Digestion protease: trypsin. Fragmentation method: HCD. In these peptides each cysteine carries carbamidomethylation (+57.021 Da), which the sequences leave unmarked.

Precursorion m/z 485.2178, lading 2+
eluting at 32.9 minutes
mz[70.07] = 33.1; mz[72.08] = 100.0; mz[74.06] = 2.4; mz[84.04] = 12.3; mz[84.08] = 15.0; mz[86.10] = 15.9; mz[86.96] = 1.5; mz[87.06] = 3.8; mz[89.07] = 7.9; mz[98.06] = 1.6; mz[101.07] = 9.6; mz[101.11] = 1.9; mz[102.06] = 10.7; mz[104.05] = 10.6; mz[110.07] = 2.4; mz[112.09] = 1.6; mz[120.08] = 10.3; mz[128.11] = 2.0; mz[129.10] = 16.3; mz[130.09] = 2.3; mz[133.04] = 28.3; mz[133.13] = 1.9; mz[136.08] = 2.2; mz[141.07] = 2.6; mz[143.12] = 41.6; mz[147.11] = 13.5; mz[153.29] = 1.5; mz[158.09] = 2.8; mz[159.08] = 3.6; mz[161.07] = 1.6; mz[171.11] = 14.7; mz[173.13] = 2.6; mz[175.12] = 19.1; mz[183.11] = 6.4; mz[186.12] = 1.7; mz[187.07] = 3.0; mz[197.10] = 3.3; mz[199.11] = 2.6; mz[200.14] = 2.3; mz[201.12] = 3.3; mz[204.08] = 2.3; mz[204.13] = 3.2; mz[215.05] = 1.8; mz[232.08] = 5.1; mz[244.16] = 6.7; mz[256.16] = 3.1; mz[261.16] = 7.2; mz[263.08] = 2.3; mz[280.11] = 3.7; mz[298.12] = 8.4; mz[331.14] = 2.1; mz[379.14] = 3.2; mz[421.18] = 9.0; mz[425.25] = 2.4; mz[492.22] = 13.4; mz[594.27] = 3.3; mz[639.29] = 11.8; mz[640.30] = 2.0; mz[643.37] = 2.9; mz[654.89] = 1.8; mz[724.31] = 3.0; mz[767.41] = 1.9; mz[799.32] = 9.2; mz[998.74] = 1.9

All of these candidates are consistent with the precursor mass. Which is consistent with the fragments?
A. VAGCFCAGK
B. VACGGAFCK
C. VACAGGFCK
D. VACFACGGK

D, VACFACGGK.

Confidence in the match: 0.99
Fragment matches: 72.08 [imm V]; 84.08 [imm K-17]; 101.11 [imm K]; 120.08 [imm F]; 129.10 [y1-18]; 130.09 [y1-17]; 133.04 [imm C(cam)]; 143.12 [a2]; 147.11 [y1]; 171.11 [b2]; 186.12 [y2-18]; 204.08 [internal AC-28]; 204.13 [y2]; 232.08 [internal AC]; 261.16 [y3]; 331.14 [b3]; 379.14 [internal ACF]; 421.18 [y4]; 492.22 [y5]; 639.29 [y6]; 799.32 [y7]